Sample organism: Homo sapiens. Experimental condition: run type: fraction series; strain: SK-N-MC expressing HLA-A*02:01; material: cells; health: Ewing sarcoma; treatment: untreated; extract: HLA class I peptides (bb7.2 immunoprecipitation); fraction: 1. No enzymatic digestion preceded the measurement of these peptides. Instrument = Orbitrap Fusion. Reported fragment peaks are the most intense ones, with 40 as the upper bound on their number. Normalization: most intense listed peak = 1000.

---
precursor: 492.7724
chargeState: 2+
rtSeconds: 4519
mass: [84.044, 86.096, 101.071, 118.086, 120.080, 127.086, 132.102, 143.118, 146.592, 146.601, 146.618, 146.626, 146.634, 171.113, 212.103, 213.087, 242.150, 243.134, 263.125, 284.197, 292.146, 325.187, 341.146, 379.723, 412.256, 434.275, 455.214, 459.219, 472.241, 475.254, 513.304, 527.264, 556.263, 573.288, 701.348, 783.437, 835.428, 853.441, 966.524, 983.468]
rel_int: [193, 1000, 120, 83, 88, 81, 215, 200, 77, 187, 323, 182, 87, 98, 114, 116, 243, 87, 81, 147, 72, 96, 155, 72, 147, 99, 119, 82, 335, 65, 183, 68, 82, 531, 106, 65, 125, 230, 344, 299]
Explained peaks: 132.102 = y1 +L, 472.241 = y4 +PDQ, 573.288 = y5 +T, 701.348 = y6 +Q, 171.113 = b2 +GL, 284.197 = b3 +I, 412.256 = b4 +Q, 513.304 = b5 +T, 853.441 = b8 +PDQ, 242.150 = y2-H2O, 243.134 = y2-NH3, 455.214 = y4-NH3, 556.263 = y5-NH3, 835.428 = b8-H2O, 143.118 = a2, 213.087 = internal-PD, 341.146 = internal-PDQ, 84.044 = Imm-Q-NH3, 86.096 = Imm-L/I, 101.071 = Imm-Q
Peptide: GLIQTPDQL [very high, 99%]
Mods: none | Calculated mass: 983.5288 Da | Error: +1.5 ppm | Intensity explained: 63% | Species: Homo sapiens